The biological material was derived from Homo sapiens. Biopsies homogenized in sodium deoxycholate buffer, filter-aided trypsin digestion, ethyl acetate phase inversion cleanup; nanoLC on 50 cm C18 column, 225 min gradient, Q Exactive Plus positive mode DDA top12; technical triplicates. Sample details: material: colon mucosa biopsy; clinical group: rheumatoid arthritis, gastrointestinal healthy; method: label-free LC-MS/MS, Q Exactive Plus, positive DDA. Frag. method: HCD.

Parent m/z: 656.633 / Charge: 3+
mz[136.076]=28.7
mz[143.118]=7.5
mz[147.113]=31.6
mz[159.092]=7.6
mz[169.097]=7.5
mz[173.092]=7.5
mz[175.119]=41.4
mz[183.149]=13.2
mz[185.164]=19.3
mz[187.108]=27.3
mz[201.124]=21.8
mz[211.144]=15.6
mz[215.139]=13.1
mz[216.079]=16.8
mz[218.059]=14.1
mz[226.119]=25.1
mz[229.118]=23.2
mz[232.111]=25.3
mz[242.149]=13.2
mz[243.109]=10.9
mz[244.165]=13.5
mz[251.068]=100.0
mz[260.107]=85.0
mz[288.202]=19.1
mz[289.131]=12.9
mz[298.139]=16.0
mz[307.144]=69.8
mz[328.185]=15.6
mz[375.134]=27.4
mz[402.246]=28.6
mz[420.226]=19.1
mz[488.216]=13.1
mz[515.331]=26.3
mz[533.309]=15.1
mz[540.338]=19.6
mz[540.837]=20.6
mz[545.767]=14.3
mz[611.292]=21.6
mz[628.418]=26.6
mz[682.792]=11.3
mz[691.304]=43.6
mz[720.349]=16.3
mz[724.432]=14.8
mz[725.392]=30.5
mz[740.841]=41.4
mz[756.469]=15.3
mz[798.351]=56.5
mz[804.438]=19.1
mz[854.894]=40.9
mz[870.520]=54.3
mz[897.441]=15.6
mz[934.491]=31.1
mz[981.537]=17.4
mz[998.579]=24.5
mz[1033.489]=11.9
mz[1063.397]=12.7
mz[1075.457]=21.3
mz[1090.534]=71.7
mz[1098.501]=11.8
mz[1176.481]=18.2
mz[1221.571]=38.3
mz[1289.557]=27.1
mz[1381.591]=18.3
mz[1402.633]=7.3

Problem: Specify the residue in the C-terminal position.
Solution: Lysine (K).

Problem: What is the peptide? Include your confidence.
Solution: C(cam)VLDVC(cam)MGGGDRDILC(cam)K
Probability correct: 99%

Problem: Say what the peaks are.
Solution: b2 = 260.107; y10 = 1090.534; y2 = 307.144; y14(2+) = 798.351; y12(2+) = 691.304; y13(2+) = 740.841; y15(2+) = 854.894; y11 = 1221.571; y1 = 147.113; int DVC(cam) = 375.134; a2 = 232.111; y11(2+) = 611.292; y6 = 804.438; y3 = 420.226; y12 = 1381.591; int VLD = 328.185; y4 = 533.309; y10(2+) = 545.767; b4 = 488.216; y2-H2O = 289.131; y12-NH3(2+) = 682.792

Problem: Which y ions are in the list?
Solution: y1, y2, y3, y4, y6, y10, y11, y12, y13, y14 and y15.